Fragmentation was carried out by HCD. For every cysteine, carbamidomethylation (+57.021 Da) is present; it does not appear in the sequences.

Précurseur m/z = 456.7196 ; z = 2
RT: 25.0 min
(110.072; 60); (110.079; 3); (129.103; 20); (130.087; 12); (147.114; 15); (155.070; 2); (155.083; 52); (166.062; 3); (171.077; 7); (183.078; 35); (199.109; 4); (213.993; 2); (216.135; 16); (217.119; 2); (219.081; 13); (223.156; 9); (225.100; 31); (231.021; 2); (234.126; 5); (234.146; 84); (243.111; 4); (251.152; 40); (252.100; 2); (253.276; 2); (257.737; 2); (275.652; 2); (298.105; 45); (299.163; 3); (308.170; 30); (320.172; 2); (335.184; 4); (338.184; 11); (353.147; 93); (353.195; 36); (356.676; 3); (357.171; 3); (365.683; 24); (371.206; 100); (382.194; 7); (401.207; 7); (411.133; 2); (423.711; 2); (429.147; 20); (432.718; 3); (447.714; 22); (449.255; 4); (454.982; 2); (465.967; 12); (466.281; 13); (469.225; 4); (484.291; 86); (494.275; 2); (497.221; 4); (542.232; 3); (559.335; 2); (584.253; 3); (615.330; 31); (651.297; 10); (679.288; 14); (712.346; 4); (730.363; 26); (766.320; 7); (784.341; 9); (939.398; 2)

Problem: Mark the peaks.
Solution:
110.072 → H immonium
129.103 → y1-H2O
130.087 → y1-NH3
147.114 → y1
155.083 → a2
183.078 → b2
216.135 → y2-H2O
217.119 → y2-NH3
223.156 → internal LH-CO
225.100 → internal HS
234.146 → y2
251.152 → internal LH
298.105 → b3
299.163 → y5-H2O^2
308.170 → y5^2
320.172 → internal LHS-H2O
338.184 → internal LHS
353.195 → y3-H2O
356.676 → y6-H2O^2
357.171 → y6-NH3^2
365.683 → y6^2
371.206 → y3
382.194 → internal MLH
401.207 → y7^2
411.133 → b4-H2O
429.147 → b4
447.714 → p-H2O^2
466.281 → y4-H2O
469.225 → internal MLHS
484.291 → y4
497.221 → internal DMLH
542.232 → b5
615.330 → y5
651.297 → a6
679.288 → b6
712.346 → y6-H2O
730.363 → y6
766.320 → b7

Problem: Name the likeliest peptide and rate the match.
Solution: [Gln->pyro-Glu]-QADMLHSK
Match probability: 0.99
Next best: nothing close

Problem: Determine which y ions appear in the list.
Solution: y1, y2, y3, y4, y5, y6 and y7.

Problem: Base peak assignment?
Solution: The peak at m/z 371.206 is y3: the last 3 residues (HSK), charge 1+.